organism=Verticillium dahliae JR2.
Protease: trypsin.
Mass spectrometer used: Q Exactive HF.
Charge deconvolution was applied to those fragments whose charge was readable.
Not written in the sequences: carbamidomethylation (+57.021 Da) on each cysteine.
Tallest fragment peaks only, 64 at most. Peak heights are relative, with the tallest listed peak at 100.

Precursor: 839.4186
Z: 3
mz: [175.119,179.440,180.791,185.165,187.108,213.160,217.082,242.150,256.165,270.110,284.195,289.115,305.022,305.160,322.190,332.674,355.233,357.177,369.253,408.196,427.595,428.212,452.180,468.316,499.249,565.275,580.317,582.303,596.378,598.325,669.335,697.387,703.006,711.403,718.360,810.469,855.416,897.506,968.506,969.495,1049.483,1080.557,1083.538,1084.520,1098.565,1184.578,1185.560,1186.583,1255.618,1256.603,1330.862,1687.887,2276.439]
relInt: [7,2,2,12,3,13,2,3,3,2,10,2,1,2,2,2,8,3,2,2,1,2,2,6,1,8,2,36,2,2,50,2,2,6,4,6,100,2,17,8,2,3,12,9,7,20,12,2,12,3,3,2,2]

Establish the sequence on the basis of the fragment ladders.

The precursor ion (m/z 839.4186, charge 3+) has a neutral mass of 2515.234 Da.

y ladder (C-terminus first), start = water + proton (19.018):
y1 175.119: +156.101 = R
y2 322.190: +147.071 = F
y4 582.303: +260.113 = a gap (could be L/I + M(+15.99), or P + Y, in either order)
y5 669.335: +87.032 = S
y6 855.416: +186.081 = W
y7 968.506: +113.090 = L/I
y8 1083.538: +115.032 = D
y9 1184.578: +101.040 = T
y10 1255.618: +71.040 = A
What is left from the last y ion to MH+: 1260.62 = a gap of unknown composition

From the N-terminus, the b series, with one proton (1.007) as its origin:
b2 213.160: +212.153 = a gap (could be L/I + V, in either order)
b3 284.195: +71.035 = A
b4 355.233: +71.038 = A
b5 468.316: +113.083 = L/I
b6 596.378: +128.062 = Q
b7 711.403: +115.025 = D
b8 810.469: +99.066 = V
b9 897.506: +87.037 = S
b11 1098.565: +201.059 = a gap (could be N + S, in either order)

Between the cleavages of b 1098.565 and y 1255.618, by the precursor mass: 163.07 = Y

So far the sequence reads <gap 212.153>AALQDVS<gap 201.059>YATDLWS<gap 260.113>FR, with masses in place of the unread parts. Leu and Ile weigh the same, so both are written L.

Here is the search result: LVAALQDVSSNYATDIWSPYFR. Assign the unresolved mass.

212.153 Da is LV, whose residues add up to 212.152.
201.059 Da is SN, whose residues add up to 201.075.
260.113 Da is PY, whose residues add up to 260.116.
Whole peptide: calculated 2515.238 Da, measured 2515.234.

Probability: 0.99
Marked peaks: y1 at 175.119, y2 at 322.190, y4 at 582.303, y5 at 669.335, y6 at 855.416, y6^2+ at 428.212, y7 at 968.506, y8 at 1083.538, y9 at 1184.578, y10 at 1255.618, b2 at 213.160, b3 at 284.195, b4 at 355.233, b5 at 468.316, b6 at 596.378, b7 at 711.403, b8 at 810.469, b9 at 897.506, b11 at 1098.565, y2-NH3 at 305.160, y4-NH3 at 565.275, b11-H2O at 1080.557, a2 at 185.165, internal VS at 187.108, internal TD at 217.082, internal LQ at 242.150, internal AAL at 256.165, internal SSN at 289.115, internal LQD at 357.177, internal PYF at 408.196, internal SSNY at 452.180